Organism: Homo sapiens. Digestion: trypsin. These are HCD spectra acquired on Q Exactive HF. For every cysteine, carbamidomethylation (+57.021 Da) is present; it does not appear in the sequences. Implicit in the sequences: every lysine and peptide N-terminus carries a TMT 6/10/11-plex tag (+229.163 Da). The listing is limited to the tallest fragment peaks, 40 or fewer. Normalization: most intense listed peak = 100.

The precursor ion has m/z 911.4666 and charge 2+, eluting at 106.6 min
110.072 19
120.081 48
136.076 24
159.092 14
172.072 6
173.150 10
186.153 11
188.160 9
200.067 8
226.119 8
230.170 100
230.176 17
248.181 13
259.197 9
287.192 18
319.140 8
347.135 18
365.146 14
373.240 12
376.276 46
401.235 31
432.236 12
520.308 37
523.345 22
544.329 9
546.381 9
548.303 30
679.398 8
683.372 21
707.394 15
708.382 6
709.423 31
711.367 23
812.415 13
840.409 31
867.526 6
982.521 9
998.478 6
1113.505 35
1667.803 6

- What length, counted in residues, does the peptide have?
  11 amino acid residues.

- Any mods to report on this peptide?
  The answer is no.

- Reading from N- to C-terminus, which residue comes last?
  Lysine, i.e. K.

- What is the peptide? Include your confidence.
  * GNFYEASDWFK (prob. 99%)

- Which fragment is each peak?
  376.28 → y1 +K
523.35 → y2 +F
709.42 → y3 +W
982.52 → y6 +ASD
287.19 → b1 +G
401.24 → b2 +N
548.30 → b3 +F
711.37 → b4 +Y
840.41 → b5 +E
998.48 → b7 +AS
1113.51 → b8 +D
259.20 → a1
373.24 → a2
520.31 → a3
683.37 → a4
812.42 → a5
120.08 → immonium F
136.08 → immonium Y
159.09 → immonium W
230.17 → cleaved tag

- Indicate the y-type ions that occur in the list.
  y1, y2, y3 and y6.

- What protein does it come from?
  RNA polymerase-associated protein CTR9 homolog (CTR9, Q6PD62), residues 545 to 555.

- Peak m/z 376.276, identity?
  m/z 376.276 is assigned as y1, that is, the last residue (K), charge 1+.

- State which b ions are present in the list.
  b1, b2, b3, b4, b5, b7 and b8.